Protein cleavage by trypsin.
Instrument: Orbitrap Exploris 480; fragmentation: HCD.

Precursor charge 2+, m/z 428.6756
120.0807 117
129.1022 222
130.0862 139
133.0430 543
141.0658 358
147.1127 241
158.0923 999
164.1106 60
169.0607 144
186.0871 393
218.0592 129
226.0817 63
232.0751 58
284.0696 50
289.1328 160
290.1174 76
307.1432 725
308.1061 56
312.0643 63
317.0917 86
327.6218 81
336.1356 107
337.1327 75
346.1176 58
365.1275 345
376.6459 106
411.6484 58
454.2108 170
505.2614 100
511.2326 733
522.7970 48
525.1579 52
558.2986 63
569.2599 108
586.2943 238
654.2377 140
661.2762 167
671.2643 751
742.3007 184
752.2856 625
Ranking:
1) NAC(cam)GFC(cam)K, 99%
PTMs: carbamidomethylation on C3 and carbamidomethylation on C6 | Chemical formula: C34H53N11O11S2 | Monoisotopic mass: 855.3367 Da | Precursor mass error: -0.1 ppm | Matched intensity: 74% | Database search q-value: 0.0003 | Cleavage: one end was not made by the enzyme | Residues the ladder does not order: none
Annotated peaks:
147.1127 y1
307.1432 y2
454.2108 y3
511.2326 y4
671.2643 y5
336.1356 y5++
742.3007 y6
186.0871 b2
346.1176 b3
129.1022 y1-H2O
130.0862 y1-NH3
289.1328 y2-H2O
290.1174 y2-NH3
654.2377 y5-NH3
327.6218 y5-NH3++
169.0607 b2-NH3
158.0923 a2
218.0592 internal C(cam)G
232.0751 internal AC(cam)
308.1061 internal FC(cam)
365.1275 internal C(cam)GF
525.1579 internal C(cam)GFC(cam)
120.0807 imm F
133.0430 imm C(cam)